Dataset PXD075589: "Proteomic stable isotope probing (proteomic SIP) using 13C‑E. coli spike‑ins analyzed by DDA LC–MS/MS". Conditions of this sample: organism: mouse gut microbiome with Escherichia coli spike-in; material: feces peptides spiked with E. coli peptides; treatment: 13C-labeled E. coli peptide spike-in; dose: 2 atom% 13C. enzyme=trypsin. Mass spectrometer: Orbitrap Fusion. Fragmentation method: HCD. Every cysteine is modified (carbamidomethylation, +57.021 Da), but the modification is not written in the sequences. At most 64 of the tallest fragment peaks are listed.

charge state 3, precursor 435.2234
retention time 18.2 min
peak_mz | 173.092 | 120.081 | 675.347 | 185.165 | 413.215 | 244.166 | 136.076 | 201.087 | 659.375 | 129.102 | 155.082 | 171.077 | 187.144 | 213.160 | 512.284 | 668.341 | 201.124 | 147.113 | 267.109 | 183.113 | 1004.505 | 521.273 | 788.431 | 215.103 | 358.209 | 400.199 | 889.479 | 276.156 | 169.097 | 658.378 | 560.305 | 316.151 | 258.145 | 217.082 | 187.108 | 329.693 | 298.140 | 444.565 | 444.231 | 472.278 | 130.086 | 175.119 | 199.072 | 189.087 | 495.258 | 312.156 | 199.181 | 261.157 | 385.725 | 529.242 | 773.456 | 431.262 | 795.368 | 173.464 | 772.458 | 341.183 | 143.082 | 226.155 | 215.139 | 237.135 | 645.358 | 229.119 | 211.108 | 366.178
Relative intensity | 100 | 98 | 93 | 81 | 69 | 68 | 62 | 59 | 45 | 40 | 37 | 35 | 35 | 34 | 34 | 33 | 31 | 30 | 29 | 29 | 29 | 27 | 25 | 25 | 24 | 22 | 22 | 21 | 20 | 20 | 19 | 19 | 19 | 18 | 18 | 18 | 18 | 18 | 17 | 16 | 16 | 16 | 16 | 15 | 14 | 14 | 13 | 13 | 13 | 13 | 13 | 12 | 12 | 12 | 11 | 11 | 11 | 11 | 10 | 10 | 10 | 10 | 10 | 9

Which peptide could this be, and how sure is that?
AEVDTIYVHEK, near certain

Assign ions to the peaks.
- 147.113: y1
- 276.156: y2
- 413.215: y3
- 512.284: y4
- 675.347: y5
- 788.431: y6
- 889.479: y7
- 1004.505: y8
- 201.087: b2
- 129.102: y1-H2O
- 130.086: y1-NH3
- 258.145: y2-H2O
- 495.258: y4-NH3
- 173.092: a2
- 298.140: internal-VDT-H2O
- 316.151: internal-VDT
- 366.178: internal-VHE
- 400.199: internal-YVH
- 529.242: internal-YVHE
- 136.076: Y immonium

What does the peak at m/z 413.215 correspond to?
m/z 413.215 = y3; the last 3 residues (HEK), charge 1+.

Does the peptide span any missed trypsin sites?
Missed cleavages: none.

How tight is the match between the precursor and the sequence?
Compared with the calculated m/z (435.2225), the error amounts to +2.1 ppm.